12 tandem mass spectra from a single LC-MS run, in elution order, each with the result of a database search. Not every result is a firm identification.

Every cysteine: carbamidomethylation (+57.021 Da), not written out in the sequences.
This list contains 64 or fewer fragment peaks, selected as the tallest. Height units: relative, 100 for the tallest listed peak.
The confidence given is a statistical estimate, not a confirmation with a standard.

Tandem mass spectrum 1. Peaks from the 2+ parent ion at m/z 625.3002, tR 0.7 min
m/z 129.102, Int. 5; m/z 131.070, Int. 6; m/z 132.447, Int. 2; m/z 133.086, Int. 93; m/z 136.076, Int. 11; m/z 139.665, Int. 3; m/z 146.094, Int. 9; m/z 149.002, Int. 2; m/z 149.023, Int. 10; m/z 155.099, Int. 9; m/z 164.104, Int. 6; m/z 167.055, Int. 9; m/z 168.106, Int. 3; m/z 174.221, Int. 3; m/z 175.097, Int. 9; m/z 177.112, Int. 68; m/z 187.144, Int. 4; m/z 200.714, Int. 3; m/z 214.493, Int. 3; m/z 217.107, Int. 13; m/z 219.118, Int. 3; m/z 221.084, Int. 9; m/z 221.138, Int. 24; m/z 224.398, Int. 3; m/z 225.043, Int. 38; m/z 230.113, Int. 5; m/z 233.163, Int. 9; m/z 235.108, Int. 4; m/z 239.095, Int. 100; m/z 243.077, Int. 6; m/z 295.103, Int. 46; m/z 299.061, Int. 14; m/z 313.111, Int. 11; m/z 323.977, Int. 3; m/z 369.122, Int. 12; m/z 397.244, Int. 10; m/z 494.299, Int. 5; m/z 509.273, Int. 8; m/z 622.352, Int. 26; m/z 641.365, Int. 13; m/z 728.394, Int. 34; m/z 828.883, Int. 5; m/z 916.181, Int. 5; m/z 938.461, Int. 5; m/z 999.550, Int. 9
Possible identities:
  QMDFSFFSLK (confidence 90%)
Precursor mass error: +0.8 ppm
Marked peaks: y1-H2O 129.102, b2-NH3 243.077, y4 494.299, y5 641.365, y6 728.394

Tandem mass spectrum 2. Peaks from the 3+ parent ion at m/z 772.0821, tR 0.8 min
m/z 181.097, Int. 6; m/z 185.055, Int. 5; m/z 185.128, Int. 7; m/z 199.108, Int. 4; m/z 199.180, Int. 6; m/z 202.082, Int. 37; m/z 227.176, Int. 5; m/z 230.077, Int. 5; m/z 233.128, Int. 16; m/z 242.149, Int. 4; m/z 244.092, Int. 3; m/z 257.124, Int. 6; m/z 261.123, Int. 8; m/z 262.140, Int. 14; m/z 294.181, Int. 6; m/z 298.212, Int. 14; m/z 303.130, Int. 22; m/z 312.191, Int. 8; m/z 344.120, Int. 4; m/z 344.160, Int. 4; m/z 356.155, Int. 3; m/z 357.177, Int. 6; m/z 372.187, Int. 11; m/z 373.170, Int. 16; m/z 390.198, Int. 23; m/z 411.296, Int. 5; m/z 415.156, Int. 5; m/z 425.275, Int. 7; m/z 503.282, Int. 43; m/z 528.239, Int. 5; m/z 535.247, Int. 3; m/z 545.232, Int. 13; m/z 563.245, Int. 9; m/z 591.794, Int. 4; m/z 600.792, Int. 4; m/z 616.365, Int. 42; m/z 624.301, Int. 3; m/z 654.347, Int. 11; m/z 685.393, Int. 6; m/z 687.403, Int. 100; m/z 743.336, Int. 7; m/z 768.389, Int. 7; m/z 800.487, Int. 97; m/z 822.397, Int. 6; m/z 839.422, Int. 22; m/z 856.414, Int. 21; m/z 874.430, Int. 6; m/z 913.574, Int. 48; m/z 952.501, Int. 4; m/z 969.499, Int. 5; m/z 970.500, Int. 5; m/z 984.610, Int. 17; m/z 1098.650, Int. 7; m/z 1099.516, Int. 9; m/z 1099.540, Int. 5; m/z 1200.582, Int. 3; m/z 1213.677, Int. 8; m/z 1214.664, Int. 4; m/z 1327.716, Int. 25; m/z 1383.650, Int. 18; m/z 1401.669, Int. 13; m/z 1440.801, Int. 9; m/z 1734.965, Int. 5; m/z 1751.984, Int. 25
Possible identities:
  SNTPYPTLLNDNALLALLQDK (confidence 99%)
Precursor mass error: +1.2 ppm
Protein: Uncharacterized protein jhp_0985 (jhp_0985, Q9ZKF3)
Species: Helicobacter pylori
Marked peaks: TP-H2O internal 181.097, b2-NH3 185.055, AL internal 185.128, TP internal 199.108, LL-CO internal 199.180, b2 202.082, LL internal 227.176, ND internal 230.077, PY-CO internal 233.128, LQ internal 242.149, QD internal 244.092, PY internal 261.123, y2 262.140, PTL-H2O internal 294.181, ALL internal 298.212, b3 303.130, PTL internal 312.191, NDN internal 344.120, LQD internal 357.177, y3-H2O 372.187, y3-NH3 373.170, y3 390.198, LLAL internal 411.296, NDNA internal 415.156, PTLL internal 425.275, y4 503.282, a5 535.247, b5-H2O 545.232, b5 563.245, y5 616.365, PTLLND internal 654.347, PYPTLL internal 685.393, y6 687.403, b7-H2O 743.336, y7 800.487, b8-H2O 856.414, b8 874.430, y8 913.574, b9-H2O 969.499, b9-H2O iso1 970.500, y9 984.610, y10 1098.650, y11 1213.677, y12 1327.716, b13-H2O 1383.650, b13 1401.669, y13 1440.801, y16-NH3 1734.965, y16 1751.984

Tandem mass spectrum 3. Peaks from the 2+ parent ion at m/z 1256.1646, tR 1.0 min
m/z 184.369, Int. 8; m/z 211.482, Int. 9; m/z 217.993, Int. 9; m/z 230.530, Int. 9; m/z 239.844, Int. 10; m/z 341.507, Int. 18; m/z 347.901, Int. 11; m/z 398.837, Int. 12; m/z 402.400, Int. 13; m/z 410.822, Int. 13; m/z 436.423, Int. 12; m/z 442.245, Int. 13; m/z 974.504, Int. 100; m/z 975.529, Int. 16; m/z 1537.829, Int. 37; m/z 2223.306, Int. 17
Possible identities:
  SVRGDPASALLEILDPEQNIAFR (confidence 60%)
  another sequence or form (confidence 40%)
Marked peaks: y8 974.504, b15 1537.829

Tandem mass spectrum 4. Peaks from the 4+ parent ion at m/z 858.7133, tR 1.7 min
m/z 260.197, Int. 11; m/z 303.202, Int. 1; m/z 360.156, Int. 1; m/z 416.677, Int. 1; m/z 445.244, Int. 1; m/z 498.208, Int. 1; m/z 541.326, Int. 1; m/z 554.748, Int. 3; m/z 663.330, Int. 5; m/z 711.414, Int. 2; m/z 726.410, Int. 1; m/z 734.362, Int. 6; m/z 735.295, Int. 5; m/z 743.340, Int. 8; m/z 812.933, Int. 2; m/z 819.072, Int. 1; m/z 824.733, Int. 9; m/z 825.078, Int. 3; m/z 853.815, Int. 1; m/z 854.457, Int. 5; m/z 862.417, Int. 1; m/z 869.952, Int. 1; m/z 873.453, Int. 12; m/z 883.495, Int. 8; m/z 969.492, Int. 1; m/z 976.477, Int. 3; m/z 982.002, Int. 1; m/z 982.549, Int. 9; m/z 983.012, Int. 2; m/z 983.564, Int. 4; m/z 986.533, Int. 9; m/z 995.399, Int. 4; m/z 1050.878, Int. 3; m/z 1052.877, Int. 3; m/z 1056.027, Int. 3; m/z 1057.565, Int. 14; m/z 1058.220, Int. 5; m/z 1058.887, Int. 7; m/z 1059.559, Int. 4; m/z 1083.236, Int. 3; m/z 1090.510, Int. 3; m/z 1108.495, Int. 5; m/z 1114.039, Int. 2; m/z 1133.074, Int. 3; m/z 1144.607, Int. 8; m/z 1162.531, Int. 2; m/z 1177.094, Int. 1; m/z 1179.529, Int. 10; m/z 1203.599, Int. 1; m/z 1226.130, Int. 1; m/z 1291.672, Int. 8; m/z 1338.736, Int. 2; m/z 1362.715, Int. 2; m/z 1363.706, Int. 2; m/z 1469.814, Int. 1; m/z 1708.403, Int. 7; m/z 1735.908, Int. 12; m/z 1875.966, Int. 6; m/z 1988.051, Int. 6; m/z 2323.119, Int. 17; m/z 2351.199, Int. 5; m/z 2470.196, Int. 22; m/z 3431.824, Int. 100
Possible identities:
  AIVSNRLEVVSSTLSHFFKLLNNQANSSDIK (confidence 99%)
Precursor mass error: +0.9 ppm
Marked peaks: y2 260.197, b10^2 541.326, y6 663.330, b14-H2O^2 726.410, y7 734.362, precursor-NH3^4 854.457, y8 862.417, y15^2 869.952, b8 883.495, y9 976.477, y17^2 982.002, b9 982.549, b29^3 1058.220, y29^3 1083.236, y10 1090.510, precursor^3 1144.607, y11 1203.599, b13-H2O 1338.736, b14 1469.814, y16 1875.966, b18 1988.051, y21 2351.199, precursor 3431.824

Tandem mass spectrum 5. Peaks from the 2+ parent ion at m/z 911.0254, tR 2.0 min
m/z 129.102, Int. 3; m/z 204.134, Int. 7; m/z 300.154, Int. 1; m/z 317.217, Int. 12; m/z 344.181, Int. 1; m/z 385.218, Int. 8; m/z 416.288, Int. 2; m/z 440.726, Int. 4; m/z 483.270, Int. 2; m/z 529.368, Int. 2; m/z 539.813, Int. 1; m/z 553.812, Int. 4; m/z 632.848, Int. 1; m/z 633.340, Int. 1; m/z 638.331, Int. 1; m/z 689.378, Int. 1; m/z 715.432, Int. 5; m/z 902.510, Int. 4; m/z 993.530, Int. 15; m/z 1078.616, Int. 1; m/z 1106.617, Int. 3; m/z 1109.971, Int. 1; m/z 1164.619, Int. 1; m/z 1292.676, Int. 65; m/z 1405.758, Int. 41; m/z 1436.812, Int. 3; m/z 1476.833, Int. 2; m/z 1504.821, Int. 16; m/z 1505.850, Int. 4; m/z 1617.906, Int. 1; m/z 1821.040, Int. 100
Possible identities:
  RLDHLMNLIGELVLGK (confidence 90%)
Precursor mass error: +1.1 ppm
Protein: Sensor histidine kinase CheAY (cheAY, O25153)
Species: Helicobacter pylori
Marked peaks: y1-H2O 129.102, y2 204.134, IGE internal 300.154, y3 317.217, b3 385.218, y4 416.288, y5 529.368, b9^2 553.812, b11-NH3^2 638.331, y7 715.432, precursor-NH3^2 902.510, b8 993.530, a9 1078.616, b9 1106.617, b11 1292.676, b12 1405.758, y13 1436.812, a13 1476.833, b13 1504.821, b14 1617.906, precursor 1821.040

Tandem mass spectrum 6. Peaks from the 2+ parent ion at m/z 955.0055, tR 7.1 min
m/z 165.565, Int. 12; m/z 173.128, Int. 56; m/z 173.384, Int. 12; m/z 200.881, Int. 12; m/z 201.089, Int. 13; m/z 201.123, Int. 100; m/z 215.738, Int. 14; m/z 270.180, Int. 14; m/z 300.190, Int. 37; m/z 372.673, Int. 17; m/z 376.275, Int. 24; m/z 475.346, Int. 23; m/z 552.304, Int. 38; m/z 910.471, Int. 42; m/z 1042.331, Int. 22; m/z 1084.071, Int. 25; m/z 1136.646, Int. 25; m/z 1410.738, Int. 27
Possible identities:
  SIVAESGELIMQVLYEK (confidence 90%)
Precursor mass error: +2.6 ppm
Protein: Diaminopimelate decarboxylase (EGV97_08585, A0A7Z6UY38)
Species: Helicobacter pylori
Marked peaks: a2 173.128, AE internal 201.089, b2 201.123, b3 300.190, y4 552.304, y7 910.471, y9 1136.646

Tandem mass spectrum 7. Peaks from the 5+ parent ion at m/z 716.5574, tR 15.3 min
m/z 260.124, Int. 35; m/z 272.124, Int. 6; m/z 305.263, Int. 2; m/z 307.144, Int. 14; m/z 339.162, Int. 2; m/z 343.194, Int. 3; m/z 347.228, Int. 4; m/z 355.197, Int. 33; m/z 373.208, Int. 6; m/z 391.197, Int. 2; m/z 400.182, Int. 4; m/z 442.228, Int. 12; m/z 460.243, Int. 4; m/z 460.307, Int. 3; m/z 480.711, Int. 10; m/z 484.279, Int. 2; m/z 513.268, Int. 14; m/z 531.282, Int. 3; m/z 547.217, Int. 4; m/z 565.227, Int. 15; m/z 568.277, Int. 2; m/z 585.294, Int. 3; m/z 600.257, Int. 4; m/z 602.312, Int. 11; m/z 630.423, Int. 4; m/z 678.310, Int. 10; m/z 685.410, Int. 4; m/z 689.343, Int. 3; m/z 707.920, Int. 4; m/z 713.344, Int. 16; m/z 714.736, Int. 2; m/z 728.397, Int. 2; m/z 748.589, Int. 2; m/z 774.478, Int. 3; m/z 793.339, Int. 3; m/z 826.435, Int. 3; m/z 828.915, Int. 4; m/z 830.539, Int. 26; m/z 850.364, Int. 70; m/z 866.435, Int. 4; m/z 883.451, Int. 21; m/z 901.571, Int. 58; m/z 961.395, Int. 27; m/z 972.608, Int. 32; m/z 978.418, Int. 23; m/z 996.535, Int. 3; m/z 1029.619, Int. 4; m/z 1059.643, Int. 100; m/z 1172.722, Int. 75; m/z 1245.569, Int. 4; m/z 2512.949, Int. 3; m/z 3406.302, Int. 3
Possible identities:
  AEAQAEILGLAQQVANNFHSIQGPIQGDLEECK (confidence 90%)
Precursor mass error: +1.0 ppm
Protein: SabA family sialic acid-binding adhesin (RGC63_07145, A0AAW9KWM8)
Species: Helicobacter pylori
Marked peaks: b3 272.124, y2 307.144, b4 400.182, QAEI internal 442.228, y8-H2O^2 480.711, y4-H2O 547.217, y4 565.227, b6 600.257, y5 678.310, b7 713.344, y6 793.339, b8 826.435, y7 850.364, b9 883.451, y8-NH3 961.395, y8 978.418, b10 996.535, y11 1245.569

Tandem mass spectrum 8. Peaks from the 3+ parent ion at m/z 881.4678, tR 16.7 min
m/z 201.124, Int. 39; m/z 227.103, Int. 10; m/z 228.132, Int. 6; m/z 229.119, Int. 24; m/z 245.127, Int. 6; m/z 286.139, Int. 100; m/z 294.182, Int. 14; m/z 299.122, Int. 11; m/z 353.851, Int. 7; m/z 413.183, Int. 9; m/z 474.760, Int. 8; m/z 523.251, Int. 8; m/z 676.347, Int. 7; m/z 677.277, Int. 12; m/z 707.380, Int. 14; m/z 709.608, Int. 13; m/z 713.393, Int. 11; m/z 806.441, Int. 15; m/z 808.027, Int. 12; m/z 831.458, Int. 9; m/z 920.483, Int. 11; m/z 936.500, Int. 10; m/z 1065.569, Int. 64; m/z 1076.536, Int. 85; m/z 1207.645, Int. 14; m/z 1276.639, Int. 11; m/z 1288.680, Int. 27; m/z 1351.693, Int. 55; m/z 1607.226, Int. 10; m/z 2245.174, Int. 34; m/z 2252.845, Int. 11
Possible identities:
  DLGINPEWISKIENLNVALNDFK (confidence 90%)
Precursor mass error: +2.4 ppm
Protein: Cag pathogenicity island protein 26 (cagA, A0A2Z5W9M5)
Species: Helicobacter pylori
Marked peaks: a2 201.124, PE internal 227.103, b2 229.119, b3 286.139, y2 294.182, PEW internal 413.183, y4 523.251, y6 707.380, y7 806.441, y8 920.483, y18^2 1065.569, y21^2 1207.645, y11 1276.639

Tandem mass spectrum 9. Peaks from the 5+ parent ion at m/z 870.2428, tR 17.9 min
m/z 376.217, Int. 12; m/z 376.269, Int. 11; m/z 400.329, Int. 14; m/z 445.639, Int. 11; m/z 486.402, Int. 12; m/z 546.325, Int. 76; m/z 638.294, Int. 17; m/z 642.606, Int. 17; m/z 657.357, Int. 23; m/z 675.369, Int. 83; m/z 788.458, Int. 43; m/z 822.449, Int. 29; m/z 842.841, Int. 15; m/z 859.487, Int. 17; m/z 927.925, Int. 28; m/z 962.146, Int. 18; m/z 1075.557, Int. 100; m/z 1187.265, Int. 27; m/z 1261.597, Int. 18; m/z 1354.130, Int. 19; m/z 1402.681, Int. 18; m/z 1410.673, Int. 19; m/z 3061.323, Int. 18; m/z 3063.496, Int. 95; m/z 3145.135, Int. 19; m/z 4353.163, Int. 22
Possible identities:
  KVGIFNYITQFVNTHQEEEDENALKNPLSEALEGLTQK (confidence 90%)
Precursor mass error: +1.6 ppm
Protein: L-glutamate gamma-semialdehyde dehydrogenase (BB413_01560, A0A2A6XG62)
Species: Helicobacter pylori
Marked peaks: y3 376.217, y5 546.325, y6-H2O 657.357, y6 675.369, y7 788.458, b7 822.449, y8 859.487, y10 1075.557, b31^3 1187.265, b21^2 1261.597, b23^2 1354.130, b24^2 1410.673

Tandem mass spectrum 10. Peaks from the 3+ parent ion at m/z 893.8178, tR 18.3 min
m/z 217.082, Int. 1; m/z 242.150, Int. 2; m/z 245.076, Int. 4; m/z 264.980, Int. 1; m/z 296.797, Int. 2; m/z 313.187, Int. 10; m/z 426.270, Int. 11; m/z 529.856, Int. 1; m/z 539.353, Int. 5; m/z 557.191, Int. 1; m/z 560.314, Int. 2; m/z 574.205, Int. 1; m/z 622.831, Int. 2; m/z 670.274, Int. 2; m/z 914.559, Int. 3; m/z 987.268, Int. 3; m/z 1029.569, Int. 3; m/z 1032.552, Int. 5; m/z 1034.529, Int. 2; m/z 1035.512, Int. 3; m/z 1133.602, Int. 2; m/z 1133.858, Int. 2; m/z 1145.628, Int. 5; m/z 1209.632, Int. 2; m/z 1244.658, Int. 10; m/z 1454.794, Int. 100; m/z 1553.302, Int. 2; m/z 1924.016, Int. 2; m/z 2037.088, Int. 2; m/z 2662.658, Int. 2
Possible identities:
  DENNTLIQALIPISQDLQIHIYK (confidence 90%)
Precursor mass error: +1.4 ppm
Marked peaks: a2 217.082, IQ internal 242.150, b2 245.076, IQA internal 313.187, LIQA internal 426.270, y4 560.314, b5 574.205, y10^2 622.831, b6-NH3 670.274, y8 1029.569, y10 1244.658, y12 1454.794

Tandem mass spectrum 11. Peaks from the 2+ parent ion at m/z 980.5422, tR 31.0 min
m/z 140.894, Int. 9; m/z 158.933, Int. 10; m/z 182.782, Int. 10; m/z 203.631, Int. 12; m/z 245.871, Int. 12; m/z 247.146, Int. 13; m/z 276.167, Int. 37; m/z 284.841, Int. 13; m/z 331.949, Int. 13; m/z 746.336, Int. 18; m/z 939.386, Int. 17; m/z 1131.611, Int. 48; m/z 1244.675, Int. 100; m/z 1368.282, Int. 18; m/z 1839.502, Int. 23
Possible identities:
  VFLENILTLENAVLDTR (confidence 90%)
Precursor mass error: +1.1 ppm
Marked peaks: b2 247.146, y2 276.167, y10 1131.611, y11 1244.675

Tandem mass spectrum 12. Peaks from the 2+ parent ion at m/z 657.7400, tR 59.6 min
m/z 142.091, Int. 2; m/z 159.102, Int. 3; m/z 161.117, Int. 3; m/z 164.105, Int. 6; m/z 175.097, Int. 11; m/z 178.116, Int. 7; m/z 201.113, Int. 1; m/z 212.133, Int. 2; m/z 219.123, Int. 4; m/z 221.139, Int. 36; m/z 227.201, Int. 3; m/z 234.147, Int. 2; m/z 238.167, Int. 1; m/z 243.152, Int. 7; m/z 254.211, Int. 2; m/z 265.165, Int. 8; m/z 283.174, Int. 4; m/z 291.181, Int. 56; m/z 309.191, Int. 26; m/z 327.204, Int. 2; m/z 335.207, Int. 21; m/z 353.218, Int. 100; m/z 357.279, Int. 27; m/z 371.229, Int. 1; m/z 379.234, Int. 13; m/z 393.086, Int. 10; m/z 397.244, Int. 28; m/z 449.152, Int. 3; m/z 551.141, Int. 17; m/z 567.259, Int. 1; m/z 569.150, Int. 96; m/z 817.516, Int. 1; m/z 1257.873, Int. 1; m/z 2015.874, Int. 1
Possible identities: none found

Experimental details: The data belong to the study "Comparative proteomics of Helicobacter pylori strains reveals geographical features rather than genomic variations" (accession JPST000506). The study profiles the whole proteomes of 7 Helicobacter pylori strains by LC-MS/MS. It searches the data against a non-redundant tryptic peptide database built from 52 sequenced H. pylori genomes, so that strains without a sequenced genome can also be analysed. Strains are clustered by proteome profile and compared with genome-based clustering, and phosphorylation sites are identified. Sample details: organism: Helicobacter pylori. For digestion, trypsin was used.